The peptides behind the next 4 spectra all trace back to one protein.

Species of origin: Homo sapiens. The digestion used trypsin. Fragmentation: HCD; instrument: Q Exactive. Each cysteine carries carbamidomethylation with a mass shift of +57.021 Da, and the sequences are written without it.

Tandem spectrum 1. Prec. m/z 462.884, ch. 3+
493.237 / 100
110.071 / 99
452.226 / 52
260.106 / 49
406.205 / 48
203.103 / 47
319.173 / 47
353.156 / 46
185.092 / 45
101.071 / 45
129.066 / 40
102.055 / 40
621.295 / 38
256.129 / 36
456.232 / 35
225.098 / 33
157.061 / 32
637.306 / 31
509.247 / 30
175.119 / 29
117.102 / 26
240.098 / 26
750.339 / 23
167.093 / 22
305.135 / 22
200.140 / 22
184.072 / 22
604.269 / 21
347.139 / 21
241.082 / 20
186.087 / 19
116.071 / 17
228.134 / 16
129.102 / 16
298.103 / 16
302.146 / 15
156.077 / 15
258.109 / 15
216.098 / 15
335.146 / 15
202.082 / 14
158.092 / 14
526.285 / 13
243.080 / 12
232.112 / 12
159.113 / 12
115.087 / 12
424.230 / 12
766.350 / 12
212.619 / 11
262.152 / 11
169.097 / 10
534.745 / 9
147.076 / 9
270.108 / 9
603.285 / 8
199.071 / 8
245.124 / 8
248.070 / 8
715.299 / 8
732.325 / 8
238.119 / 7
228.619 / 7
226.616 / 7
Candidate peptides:
- HSQVGQEQSSGSR, probability 99%
Interpreted peaks: imm(Q) (101.071), imm(E) (102.055), imm(H) (110.071), y1-NH3 (158.092), y1 (175.119), int. GQ (186.087), int. QV-CO (200.140), int. SQ (216.098), b2 (225.098), b4^2 (226.616), int. QV (228.134), y5-H2O^2 (238.119), int. QE-H2O (240.098), y2-NH3 (245.124), int. QE (258.109), y2 (262.152), y3-NH3 (302.146), y3 (319.173), b3-H2O (335.146), b3 (353.156), y4 (406.205), a4 (424.230), b4 (452.226), y5 (493.237), b5 (509.247), b10^2 (534.745), y6-H2O (603.285), y6-NH3 (604.269), y6 (621.295), b6 (637.306), y7-H2O (732.325), y7 (750.339), b7 (766.350)

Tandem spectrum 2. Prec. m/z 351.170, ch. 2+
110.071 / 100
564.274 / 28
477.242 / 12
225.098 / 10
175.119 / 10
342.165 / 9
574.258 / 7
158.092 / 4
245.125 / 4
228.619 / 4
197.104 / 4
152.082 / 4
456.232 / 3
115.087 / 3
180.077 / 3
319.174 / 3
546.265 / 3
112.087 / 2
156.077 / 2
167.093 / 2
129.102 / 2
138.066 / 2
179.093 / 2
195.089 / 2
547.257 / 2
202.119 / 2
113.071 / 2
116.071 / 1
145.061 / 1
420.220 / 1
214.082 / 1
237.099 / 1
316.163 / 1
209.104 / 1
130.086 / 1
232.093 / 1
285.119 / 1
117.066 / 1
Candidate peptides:
- HSGSASR, probability 98%
Interpreted peaks: imm(H) (110.071), imm(R-NH3) (112.087), int. SG-CO (117.066), int. SG (145.061), y1-NH3 (158.092), y1 (175.119), a2 (197.104), int. SGS-H2O (214.082), b2 (225.098), int. SGS (232.093), y2-NH3 (245.125), y3-NH3 (316.163), precursor-H2O^2 (342.165), y4 (420.220), y5 (477.242), y6-H2O (546.265), y6 (564.274)

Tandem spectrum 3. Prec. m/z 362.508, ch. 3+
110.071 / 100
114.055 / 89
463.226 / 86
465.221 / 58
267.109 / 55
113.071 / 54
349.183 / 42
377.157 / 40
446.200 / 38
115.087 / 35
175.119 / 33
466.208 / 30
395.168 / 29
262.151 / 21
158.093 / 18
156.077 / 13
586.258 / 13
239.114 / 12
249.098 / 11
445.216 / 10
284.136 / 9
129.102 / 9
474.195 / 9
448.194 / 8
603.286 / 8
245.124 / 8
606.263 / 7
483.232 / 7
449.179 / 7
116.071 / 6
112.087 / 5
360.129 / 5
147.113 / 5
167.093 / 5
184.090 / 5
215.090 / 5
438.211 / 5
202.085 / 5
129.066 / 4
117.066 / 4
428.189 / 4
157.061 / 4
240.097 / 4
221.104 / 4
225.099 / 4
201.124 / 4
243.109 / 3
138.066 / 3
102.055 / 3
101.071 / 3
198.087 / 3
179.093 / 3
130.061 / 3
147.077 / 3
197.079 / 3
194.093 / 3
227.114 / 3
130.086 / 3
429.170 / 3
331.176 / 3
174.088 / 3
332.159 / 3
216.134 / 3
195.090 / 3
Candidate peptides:
- HEQARDSSR, probability 98%
Interpreted peaks: imm(Q) (101.071), imm(E) (102.055), imm(H) (110.071), imm(R-NH3) (112.087), y1-NH3 (158.093), y1 (175.119), b3^2 (198.087), a2 (239.114), y2-NH3 (245.124), b2-H2O (249.098), y2 (262.151), b2 (267.109), y3-H2O (331.176), y3-NH3 (332.159), y3 (349.183), b3-H2O (377.157), b3 (395.168), a4 (438.211), y4-H2O (446.200), b4-H2O (448.194), b4-NH3 (449.179), b4 (466.208), y5-NH3 (603.286)

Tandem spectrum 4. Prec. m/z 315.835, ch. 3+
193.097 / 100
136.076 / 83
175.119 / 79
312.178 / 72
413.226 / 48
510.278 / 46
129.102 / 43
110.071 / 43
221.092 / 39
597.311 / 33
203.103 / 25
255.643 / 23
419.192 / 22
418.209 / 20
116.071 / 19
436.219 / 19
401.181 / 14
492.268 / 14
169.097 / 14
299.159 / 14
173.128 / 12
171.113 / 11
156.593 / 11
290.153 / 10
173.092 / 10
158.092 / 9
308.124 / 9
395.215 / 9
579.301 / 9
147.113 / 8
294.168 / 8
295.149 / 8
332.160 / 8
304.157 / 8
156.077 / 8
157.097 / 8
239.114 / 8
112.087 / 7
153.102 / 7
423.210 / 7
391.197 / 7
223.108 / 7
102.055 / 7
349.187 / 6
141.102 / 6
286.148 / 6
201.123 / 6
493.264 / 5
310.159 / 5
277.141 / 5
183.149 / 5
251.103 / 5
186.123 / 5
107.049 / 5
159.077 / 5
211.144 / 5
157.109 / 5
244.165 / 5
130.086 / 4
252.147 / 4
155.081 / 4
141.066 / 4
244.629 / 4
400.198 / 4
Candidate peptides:
- KGYSPTHR, probability 99%
Interpreted peaks: imm(H) (110.071), imm(R-NH3) (112.087), imm(Y) (136.076), y2^2 (156.593), y1-H2O (157.109), y1-NH3 (158.092), b2-NH3 (169.097), y1 (175.119), b2 (186.123), int. GY-CO (193.097), int. GY (221.092), int. YS-CO (223.108), int. TH (239.114), int. YS (251.103), y4^2 (255.643), y5-H2O^2 (290.153), y2-H2O (294.168), y2-NH3 (295.149), y5^2 (299.159), int. GYS (308.124), precursor-NH3^3 (310.159), y2 (312.178), b3-NH3 (332.160), b3 (349.187), y3-H2O (395.215), y7-H2O^2 (400.198), y3 (413.226), b4-H2O (418.209), b4-NH3 (419.192), b4 (436.219), y4-H2O (492.268), y4 (510.278), y5-H2O (579.301), y5 (597.311)

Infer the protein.
Filaggrin (FLG, P20930).